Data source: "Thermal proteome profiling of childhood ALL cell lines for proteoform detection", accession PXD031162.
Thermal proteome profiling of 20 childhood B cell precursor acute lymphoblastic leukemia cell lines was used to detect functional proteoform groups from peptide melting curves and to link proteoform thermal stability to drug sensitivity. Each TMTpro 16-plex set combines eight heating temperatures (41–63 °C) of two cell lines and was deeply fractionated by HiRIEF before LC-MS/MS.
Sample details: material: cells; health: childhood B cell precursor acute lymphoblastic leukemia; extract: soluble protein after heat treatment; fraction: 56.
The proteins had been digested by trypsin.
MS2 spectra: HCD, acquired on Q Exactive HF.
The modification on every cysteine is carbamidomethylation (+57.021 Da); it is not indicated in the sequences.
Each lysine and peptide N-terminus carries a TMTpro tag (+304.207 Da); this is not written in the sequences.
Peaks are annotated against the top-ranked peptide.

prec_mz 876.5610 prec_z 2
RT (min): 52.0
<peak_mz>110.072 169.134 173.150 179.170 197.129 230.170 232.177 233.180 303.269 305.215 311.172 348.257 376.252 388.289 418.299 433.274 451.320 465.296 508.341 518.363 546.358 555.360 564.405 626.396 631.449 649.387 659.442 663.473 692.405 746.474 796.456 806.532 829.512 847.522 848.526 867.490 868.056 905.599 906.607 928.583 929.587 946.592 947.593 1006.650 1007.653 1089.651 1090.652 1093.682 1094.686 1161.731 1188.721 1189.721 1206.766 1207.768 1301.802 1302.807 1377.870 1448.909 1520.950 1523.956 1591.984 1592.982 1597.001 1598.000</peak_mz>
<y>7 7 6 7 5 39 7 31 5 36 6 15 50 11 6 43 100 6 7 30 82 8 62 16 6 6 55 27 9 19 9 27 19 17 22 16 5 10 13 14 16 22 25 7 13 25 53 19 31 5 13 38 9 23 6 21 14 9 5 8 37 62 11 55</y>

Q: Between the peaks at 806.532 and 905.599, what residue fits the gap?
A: Delta = 99.067; match: valine (V) (residue mass 99.068).

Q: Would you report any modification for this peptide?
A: Yes - methylation on E8.

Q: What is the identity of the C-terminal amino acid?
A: Lysine, symbol K.

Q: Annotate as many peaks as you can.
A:
451.320	y1
564.405	y2
663.473	y3
806.532	y4
905.599	y5
1006.650	y6
1093.682	y7
1206.766	y8
376.252	b1
433.274	b2
546.358	b3
659.442	b4
746.474	b5
847.522	b6
946.592	b7
1089.651	b8
1188.721	b9
1301.802	b10
829.512	b6-H2O
928.583	b7-H2O
348.257	a1
518.363	a3
631.449	a4
868.056	prec-NH3++
305.215	intact tag
929.587	b7-H2O M+1
947.593	b7 M+1

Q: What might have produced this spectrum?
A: AGIISTVE[Methyl]VLK (prob. 0.90)

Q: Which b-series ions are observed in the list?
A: b1, b2, b3, b4, b5, b6, b7, b8, b9 and b10.

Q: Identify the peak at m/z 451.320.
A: Peak at m/z 451.320, assigned y1: the last residue (K), charge 1+.